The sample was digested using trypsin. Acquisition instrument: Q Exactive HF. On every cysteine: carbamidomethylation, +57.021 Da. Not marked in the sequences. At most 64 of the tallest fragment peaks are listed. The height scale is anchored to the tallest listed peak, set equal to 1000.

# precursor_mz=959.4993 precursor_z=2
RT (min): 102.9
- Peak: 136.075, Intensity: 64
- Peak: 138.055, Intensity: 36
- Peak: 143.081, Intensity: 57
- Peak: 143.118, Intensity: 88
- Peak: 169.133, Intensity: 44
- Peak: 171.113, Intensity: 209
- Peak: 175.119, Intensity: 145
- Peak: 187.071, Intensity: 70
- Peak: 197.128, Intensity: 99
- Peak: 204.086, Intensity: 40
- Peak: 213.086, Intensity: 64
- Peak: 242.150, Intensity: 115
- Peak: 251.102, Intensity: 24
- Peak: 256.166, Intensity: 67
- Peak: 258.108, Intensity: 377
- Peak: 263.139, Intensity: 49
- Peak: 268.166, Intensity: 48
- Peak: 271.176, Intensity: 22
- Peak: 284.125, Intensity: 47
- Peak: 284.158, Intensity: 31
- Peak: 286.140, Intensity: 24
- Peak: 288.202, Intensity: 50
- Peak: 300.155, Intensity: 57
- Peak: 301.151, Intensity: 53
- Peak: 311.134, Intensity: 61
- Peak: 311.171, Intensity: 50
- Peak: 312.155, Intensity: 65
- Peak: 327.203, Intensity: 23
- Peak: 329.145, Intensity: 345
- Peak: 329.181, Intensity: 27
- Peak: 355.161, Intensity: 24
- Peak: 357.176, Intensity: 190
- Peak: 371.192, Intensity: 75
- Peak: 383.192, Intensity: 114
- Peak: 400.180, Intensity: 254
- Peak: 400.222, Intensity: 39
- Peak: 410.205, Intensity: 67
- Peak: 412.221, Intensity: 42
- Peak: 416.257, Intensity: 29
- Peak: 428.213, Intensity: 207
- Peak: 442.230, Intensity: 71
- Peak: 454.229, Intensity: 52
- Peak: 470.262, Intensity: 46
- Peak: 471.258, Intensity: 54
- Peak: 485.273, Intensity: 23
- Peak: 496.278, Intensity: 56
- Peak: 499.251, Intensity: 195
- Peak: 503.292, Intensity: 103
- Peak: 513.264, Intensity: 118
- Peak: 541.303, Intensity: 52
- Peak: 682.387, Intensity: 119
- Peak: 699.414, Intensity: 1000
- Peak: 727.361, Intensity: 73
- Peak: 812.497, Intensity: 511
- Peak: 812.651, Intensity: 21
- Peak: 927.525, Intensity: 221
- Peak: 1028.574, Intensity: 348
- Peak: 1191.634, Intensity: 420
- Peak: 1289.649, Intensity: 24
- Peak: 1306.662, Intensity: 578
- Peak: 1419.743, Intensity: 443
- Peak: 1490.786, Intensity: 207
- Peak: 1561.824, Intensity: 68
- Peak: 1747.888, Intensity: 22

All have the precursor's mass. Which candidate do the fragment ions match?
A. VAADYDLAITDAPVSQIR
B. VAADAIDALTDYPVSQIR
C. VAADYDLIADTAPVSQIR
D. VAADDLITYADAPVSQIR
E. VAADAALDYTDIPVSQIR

VAADAALDYTDIPVSQIR, choice E.

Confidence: almost certain
Fragment assignments: {"136.075": "imm. Y", "143.081": "internal AA", "143.118": "a2", "169.133": "internal PV-CO", "171.113": "b2", "175.119": "y1", "187.071": "internal AD", "197.128": "internal PV", "242.150": "b3", "256.166": "internal AAL", "258.108": "internal AAD", "271.176": "y2-NH3", "284.158": "internal PVS", "288.202": "y2", "300.155": "internal ALD", "329.145": "internal AADA", "329.181": "a4", "357.176": "b4", "371.192": "internal DAAL", "410.205": "b5-H2O", "412.221": "internal PVSQ", "416.257": "y3", "428.213": "b5", "471.258": "a6", "499.251": "b6", "503.292": "y4", "682.387": "y6-NH3", "699.414": "y6", "727.361": "b8", "812.497": "y7", "927.525": "y8", "1028.574": "y9", "1191.634": "y10", "1306.662": "y11", "1419.743": "y12", "1490.786": "y13", "1561.824": "y14", "1747.888": "y16"}